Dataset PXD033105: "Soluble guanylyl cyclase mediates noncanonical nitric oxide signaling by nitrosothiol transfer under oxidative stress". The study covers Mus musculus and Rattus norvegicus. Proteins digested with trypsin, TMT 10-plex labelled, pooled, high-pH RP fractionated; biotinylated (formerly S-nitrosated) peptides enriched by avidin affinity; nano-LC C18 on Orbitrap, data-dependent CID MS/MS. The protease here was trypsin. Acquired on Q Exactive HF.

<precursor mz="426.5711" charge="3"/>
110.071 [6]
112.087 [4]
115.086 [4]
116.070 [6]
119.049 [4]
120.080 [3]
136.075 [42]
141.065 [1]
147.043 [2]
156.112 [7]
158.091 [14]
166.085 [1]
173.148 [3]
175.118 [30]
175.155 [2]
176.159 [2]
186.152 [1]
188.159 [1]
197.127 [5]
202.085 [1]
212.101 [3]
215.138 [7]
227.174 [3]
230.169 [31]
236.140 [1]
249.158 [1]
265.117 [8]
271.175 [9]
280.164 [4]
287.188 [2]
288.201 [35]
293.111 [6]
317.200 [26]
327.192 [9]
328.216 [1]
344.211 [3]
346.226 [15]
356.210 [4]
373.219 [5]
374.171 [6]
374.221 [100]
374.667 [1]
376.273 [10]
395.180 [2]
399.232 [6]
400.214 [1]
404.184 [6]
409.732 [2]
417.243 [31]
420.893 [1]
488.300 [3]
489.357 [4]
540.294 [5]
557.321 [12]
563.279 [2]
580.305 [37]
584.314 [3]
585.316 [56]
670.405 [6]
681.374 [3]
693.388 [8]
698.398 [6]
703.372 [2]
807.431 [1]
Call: (+229.16)-SGPNIYELR - 0.99
Mods: a TMT 6/10/11-plex tag on the N-terminus | Error: -5.0 ppm | Intensity explained: 79% | Precursor neutral mass: 1276.691 Da
Interpreted peaks:
mz,ion
112.087,imm R-NH3
136.075,imm Y
158.091,y1-NH3+
175.118,y1+
212.101,int(PN)
230.169,intact tag
265.117,int(YE-CO)
271.175,y2-NH3+
288.201,y2+
293.111,int(YE)
317.200,b1+
346.226,a2+
356.210,b2-H2O+
374.221,b2+
399.232,y3-H2O+
400.214,y3-NH3+
417.243,y3+
420.893,precursor-NH3+++
557.321,a4+
563.279,y4-NH3+
580.305,y4+
585.316,b4+
670.405,a5+
681.374,b5-NH3+
693.388,y5+
698.398,b5+
807.431,y6+